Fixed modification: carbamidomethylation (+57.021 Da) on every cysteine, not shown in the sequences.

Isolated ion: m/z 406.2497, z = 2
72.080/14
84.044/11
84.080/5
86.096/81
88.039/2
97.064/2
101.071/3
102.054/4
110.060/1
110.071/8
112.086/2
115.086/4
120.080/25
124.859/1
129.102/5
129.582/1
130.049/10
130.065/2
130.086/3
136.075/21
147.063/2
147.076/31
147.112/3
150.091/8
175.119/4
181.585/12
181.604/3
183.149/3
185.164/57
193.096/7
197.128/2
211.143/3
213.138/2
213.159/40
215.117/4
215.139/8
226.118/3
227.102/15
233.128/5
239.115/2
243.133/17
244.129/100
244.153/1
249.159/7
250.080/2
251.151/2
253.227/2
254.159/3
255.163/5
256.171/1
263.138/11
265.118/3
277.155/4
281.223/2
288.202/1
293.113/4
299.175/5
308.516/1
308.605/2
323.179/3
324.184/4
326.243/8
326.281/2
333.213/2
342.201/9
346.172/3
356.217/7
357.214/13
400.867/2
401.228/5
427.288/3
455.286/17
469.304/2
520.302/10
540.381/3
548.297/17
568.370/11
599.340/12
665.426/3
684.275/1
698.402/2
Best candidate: IVLELPQ
Reliability: 0.99
PTMs: none; Chemical formula: C38H66N8O11; Precursor error: -0.3 ppm; Explained intensity: 67%; From protein: Quinone oxidoreductase PIG3 (TP53I3, Q53FA7); Protein's organism: Homo sapiens
Assigned peaks: 72.080: Imm-V, 84.044: Imm-E-H2O, 86.096: Imm-L/I, 101.071: Imm-Q, 102.054: Imm-E, 130.049: y1-NH3, 147.076: y1, 183.149: int LP-CO, 185.164: a2, 211.143: int LP, 213.159: b2, 215.139: int LE-CO, 226.118: y2-H2O, 227.102: y2-NH3, 243.133: int LE, 244.129: y2, 326.243: b3, 342.201: int VLE, 356.217: int LEL, 357.214: y3, 427.288: a4, 455.286: b4, 568.370: b5, 599.340: y5, 665.426: b6, 698.402: y6

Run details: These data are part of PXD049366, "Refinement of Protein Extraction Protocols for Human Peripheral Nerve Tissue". Sample species: Homo sapiens. The sample: material: sural nerve tissue, fresh frozen; extract: RIPA buffer then 8 M urea, Bullet Blender; dose: 4700 µg tissue. The digest was prepared with trypsin. Fragment spectra were generated by HCD and measured on Orbitrap Eclipse.